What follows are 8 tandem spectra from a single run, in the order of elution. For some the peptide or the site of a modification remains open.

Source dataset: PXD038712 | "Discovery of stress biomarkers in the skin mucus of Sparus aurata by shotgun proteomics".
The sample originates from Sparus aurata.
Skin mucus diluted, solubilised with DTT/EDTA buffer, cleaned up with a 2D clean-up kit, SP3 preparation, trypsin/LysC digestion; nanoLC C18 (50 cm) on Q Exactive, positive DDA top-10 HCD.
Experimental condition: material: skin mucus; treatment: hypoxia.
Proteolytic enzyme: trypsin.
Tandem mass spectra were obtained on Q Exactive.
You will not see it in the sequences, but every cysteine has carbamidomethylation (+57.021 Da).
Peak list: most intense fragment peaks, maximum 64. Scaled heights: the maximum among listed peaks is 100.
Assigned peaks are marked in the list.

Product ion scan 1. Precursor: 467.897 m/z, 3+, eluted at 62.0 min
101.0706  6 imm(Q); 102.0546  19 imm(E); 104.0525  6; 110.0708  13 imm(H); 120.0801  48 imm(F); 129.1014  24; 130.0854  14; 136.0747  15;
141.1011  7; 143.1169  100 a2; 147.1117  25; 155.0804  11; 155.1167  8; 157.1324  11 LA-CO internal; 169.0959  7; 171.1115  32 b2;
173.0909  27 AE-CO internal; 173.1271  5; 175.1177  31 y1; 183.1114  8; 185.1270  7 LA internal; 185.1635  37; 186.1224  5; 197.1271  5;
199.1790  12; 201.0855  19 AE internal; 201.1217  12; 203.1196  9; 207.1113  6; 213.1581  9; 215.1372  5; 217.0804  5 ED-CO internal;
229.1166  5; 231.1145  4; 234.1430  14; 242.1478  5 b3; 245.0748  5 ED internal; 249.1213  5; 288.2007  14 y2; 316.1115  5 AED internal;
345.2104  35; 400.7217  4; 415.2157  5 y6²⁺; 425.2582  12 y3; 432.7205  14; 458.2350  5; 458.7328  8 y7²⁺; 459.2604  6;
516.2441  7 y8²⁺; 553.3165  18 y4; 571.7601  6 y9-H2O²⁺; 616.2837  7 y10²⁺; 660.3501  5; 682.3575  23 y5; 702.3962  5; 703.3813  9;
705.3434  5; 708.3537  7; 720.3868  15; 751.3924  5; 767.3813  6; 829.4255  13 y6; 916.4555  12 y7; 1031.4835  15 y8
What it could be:
  GLAEDSFEQHIR (confidence 0.99)
Protein match: Nucleoporin 88 (NUP88, A0A671XLS3)
Species: Sparus aurata
Order taken from the database: G1-L2

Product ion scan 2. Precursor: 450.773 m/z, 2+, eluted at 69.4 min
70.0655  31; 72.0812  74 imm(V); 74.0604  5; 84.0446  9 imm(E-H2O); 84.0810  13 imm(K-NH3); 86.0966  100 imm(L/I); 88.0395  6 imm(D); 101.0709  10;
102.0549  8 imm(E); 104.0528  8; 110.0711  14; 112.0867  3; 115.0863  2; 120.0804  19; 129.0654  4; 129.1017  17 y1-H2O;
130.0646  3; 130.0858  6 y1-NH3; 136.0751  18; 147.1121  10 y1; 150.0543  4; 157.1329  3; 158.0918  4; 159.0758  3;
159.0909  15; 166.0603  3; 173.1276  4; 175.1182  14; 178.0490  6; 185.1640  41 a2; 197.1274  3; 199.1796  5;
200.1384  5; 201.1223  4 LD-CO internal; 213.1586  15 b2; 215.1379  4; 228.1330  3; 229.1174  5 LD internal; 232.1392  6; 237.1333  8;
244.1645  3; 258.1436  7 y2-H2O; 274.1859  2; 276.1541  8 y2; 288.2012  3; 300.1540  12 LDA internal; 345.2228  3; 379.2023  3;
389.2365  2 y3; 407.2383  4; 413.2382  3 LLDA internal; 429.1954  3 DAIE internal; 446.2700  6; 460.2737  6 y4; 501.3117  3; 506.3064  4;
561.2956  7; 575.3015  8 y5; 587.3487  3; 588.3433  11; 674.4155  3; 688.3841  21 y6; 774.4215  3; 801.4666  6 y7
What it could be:
  VLLDAIEK (confidence 0.99)
Protein match: Pre-mRNA-processing factor 39 (PRPF39, A0A671YNW2)
Species: Sparus aurata
Order taken from the database: none

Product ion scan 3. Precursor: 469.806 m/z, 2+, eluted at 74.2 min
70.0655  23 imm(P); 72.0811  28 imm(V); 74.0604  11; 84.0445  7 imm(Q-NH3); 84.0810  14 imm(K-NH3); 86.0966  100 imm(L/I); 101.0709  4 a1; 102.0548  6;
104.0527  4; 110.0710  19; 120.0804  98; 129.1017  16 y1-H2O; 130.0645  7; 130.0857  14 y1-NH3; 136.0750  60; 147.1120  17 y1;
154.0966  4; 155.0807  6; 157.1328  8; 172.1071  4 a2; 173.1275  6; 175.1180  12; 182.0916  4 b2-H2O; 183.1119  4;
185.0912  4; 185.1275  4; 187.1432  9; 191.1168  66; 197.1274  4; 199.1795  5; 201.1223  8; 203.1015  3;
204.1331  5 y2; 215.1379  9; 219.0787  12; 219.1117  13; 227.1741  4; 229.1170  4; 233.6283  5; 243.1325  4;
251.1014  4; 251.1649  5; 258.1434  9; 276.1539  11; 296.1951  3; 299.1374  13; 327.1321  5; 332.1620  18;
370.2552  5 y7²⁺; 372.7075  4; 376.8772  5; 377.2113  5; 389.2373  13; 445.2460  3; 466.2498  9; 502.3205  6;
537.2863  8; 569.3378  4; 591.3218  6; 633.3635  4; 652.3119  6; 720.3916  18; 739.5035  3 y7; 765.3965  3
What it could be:
  QAPLLLVGK (confidence 0.90)
Protein match: Cytosol aminopeptidase (LAP3, A0A671YJU8)
Species: Sparus aurata
Order taken from the database: Q1-A2, P3-V7
Probable second peptide in the scan: YYVTIIDAPGHR [z=3] - y1 175.1180, b2 327.1321, y4 466.2498, y5 537.2863, y6 652.3119, y7 765.3965

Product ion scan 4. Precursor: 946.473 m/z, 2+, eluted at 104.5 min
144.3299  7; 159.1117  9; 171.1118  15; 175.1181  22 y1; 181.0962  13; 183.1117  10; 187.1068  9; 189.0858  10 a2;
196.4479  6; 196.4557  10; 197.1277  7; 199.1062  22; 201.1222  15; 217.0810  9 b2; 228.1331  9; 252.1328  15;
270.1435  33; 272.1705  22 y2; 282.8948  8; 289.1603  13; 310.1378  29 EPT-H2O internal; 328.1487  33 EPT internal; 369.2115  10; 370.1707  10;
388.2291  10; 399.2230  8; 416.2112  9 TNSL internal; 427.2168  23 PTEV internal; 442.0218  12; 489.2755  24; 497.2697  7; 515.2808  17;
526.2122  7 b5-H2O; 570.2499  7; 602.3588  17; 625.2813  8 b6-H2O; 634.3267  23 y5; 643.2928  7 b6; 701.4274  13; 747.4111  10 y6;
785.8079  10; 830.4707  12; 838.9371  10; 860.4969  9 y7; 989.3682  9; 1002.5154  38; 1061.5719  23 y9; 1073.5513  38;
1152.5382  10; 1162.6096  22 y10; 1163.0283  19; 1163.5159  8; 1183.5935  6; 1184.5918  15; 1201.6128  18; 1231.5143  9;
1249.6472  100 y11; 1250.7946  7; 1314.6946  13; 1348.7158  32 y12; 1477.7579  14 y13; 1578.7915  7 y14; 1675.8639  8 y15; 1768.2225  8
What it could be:
  SEPTEVSTNSLINTFPR (confidence 0.99)
Protein match: Transcription elongation factor (TCEA1, A0A671V9D9)
Species: Sparus aurata
Order taken from the database: S1-E2, N9-S10, N13-F15

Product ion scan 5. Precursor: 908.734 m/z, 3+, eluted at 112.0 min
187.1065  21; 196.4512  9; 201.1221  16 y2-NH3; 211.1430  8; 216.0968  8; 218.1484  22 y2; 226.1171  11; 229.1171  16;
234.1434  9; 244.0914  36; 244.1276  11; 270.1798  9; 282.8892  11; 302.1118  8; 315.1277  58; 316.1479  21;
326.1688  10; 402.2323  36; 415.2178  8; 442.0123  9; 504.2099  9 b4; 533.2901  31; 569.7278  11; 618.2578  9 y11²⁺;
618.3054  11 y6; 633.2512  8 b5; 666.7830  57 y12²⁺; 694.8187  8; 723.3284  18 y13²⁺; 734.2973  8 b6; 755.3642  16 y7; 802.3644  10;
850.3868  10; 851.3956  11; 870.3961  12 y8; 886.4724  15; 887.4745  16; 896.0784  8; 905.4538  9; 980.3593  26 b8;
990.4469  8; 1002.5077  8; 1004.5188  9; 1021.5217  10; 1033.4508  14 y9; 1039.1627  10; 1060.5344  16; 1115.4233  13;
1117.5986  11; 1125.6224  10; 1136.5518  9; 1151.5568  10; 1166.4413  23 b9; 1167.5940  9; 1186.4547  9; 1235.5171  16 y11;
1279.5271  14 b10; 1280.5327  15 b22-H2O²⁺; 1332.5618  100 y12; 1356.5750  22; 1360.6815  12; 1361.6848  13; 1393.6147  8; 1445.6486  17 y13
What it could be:
  MDKEETMDWILPSDYDHAEAEAK (confidence 0.99)
Protein match: Calumenin a (CALU, A0A671UDV4)
Species: Sparus aurata
Order taken from the database: M1-E4, M7-D8, S13-D14, A18-E21, A22-K23

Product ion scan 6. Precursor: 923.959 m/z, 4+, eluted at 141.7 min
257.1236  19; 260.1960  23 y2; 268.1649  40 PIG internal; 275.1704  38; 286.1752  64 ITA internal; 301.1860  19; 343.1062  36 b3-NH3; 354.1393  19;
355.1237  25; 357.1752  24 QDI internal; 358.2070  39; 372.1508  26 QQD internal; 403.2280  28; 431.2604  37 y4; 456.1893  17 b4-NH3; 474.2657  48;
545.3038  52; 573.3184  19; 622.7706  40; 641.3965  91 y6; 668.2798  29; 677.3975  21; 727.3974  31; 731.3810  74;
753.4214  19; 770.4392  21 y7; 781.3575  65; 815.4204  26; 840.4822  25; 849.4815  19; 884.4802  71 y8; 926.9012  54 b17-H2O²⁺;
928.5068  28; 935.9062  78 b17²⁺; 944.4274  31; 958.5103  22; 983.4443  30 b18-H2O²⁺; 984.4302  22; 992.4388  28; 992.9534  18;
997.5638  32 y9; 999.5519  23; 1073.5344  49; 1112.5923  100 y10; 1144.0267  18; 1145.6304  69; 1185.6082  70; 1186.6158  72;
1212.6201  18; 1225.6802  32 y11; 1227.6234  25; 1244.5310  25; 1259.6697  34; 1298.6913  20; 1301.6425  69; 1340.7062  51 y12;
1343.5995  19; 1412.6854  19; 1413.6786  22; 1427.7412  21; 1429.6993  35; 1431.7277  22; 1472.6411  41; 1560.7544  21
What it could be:
  QACLEEGVEEHTITASDLIQQDIDINEPIGNLK (confidence 0.90)
Protein match: GA-binding protein alpha chain (GABPA, A0A671W0L3)
Species: Sparus aurata
Order taken from the database: Q1-D17, L18-Q21, P28-I29, G30-N31, L32-K33

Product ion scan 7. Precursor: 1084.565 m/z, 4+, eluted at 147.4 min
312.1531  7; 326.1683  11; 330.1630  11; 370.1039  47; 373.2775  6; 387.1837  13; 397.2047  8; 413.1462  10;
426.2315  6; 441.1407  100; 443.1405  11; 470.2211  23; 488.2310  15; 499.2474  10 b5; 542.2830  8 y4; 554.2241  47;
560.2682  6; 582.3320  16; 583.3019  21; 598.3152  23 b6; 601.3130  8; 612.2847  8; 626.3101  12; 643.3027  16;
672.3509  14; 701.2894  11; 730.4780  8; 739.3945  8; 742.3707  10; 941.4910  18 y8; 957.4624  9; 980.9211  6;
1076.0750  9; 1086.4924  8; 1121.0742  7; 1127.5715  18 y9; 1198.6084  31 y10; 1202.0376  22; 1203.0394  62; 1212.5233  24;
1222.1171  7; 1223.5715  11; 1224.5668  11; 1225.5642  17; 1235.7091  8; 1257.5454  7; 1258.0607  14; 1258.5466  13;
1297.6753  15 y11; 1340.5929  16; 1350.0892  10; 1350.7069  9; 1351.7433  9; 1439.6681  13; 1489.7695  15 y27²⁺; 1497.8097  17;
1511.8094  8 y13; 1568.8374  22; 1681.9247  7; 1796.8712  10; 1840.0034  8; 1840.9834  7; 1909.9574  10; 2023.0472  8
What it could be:
  AAVEQVPVEAYTVPLSQAEILQEGSDVTLVAWGTQIHVMR (confidence 0.60)

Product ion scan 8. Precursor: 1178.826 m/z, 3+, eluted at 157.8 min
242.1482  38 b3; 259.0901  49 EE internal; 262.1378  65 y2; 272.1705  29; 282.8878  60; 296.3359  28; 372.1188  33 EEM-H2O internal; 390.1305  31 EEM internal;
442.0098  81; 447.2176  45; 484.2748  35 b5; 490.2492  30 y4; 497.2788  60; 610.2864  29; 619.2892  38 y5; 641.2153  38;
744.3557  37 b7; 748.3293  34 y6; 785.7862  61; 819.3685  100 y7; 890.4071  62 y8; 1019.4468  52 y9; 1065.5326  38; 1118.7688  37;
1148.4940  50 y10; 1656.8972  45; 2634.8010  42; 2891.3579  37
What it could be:
  AGIIEEMLEDTFESMEDGEEMEEAAEEEVDK (confidence 0.90)
Protein match: Charged multivesicular body protein 3 (CHMP3, A0A671WB25)
Species: Sparus aurata
Order taken from the database: A1-I3, I4-E5, E6-M7, L8-M21, E28-V29, D30-K31